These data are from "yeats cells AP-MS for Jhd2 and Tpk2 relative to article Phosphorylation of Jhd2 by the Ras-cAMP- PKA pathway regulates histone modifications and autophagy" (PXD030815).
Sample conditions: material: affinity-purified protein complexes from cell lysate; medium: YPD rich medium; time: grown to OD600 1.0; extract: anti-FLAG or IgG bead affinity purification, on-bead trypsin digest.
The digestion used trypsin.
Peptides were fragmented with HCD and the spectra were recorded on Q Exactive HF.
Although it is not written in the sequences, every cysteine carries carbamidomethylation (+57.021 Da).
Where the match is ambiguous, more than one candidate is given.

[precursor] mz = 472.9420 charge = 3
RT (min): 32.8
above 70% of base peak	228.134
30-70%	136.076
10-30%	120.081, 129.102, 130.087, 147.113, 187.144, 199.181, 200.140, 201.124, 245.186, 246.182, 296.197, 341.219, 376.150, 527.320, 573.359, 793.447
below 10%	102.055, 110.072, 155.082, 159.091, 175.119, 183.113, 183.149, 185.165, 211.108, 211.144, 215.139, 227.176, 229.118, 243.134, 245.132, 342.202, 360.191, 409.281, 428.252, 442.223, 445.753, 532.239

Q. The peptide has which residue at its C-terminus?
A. The residue is lysine (K).

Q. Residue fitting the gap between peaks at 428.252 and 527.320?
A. The observed gap, 99.068, agrees with the residue mass of valine (V), 99.068.

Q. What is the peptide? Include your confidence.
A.
1) GKLEVPGYVDIVK (prob. 0.99)

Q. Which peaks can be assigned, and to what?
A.
- imm E, 102.055
- y1-H2O, 129.102
- y1-NH3, 130.087
- imm Y, 136.076
- y1, 147.113
- y2, 246.182
- int LEV, 342.202
- b4, 428.252
- y8 2+, 445.753
- b5, 527.320
- int PGYVD, 532.239
- y5, 573.359
- y7, 793.447

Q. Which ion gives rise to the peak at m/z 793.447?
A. Assignment for m/z 793.447: y7, i.e. the last 7 residues (GYVDIVK), charge 1+.

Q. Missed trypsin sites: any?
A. Missed cleavage count: 1; located after K2.